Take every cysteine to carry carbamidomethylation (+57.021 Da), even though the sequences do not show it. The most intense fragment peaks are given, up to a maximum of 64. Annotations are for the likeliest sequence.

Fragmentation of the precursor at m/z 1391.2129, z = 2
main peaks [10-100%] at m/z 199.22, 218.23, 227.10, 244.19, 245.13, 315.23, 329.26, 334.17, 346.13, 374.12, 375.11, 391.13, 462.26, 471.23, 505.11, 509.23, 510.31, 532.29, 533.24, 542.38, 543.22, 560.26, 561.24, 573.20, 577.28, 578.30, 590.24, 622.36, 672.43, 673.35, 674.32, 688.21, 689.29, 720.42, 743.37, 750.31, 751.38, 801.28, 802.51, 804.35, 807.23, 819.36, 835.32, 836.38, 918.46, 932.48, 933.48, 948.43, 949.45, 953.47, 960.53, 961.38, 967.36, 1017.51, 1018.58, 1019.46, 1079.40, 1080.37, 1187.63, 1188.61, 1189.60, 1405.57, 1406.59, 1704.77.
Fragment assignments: y2 at 218.23 | b2-H2O at 227.10 | b2 at 245.13 | y3 at 346.13 | b4 at 471.23 | y4 at 509.23 | a5 at 590.24 | y5 at 622.36 | y7 at 750.31 | y7 isotope at 751.38 | b6 at 804.35 | b7 at 932.48 | b7 isotope at 933.48 | y9 at 960.53 | y10 at 1017.51 | y10 isotope at 1018.58 | b8 at 1079.40 | y12 at 1187.63 | y14 at 1405.57 | y14 isotope at 1406.59
Sequence: LMPEFWQFPTVSMGLGPIGAIYQAK
Confidence: 99%
Chemical formula: C132H197N29O33S2
Theoretical neutral mass: 2780.4070 Da
Matched intensity: 36%
Precursor neutral mass: 2780.411 Da

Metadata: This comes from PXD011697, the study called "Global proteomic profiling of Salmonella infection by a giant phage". Species of origin: Salmonella phage SPN3US. Conditions of this sample: material: cells; medium: M9CA medium with glucose. Proteins were cut into peptides with trypsin. The spectra were recorded on Orbitrap Fusion Lumos. The fragment scans are low resolution (about ±0.5 m/z).